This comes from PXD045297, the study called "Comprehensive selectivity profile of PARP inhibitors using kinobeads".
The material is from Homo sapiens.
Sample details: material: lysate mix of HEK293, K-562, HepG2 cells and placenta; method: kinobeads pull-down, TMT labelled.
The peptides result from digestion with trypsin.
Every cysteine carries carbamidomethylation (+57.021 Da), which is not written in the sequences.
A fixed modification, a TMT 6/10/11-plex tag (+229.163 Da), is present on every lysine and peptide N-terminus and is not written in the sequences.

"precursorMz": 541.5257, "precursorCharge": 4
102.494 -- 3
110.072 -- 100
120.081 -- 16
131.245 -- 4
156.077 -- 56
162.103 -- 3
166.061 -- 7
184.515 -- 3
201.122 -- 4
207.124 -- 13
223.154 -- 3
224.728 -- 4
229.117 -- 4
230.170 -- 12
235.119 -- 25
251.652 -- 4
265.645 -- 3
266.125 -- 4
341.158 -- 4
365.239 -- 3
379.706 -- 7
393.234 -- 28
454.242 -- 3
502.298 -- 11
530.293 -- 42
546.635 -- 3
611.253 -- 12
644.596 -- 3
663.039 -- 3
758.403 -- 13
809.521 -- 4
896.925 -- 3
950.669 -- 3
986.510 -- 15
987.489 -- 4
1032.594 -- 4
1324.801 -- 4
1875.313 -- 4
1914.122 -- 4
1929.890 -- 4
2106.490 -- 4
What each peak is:
110.072,Imm-H
120.081,Imm-F
156.077,y1
201.122,int(ID-CO)
207.124,int(PH-CO)
229.117,int(ID)
230.170,tag ion
235.119,int(PH)
266.125,y2-H2O
341.158,y3
365.239,a1
379.706,b4^2
393.234,b1
454.242,y4
502.298,a2
530.293,b2
611.253,int(PHFND)
758.403,b4
986.510,b6
Top candidate: YHIDLDPHFNDILGQH
Conf.: fairly high, 90%
Share of listed intensity explained: 82% | Protein: Casein kinase II subunit alpha' (CSNK2A2, P19784) | Stretches of unproven order: I3-D4, L5-D6, P7-I12, G14-Q15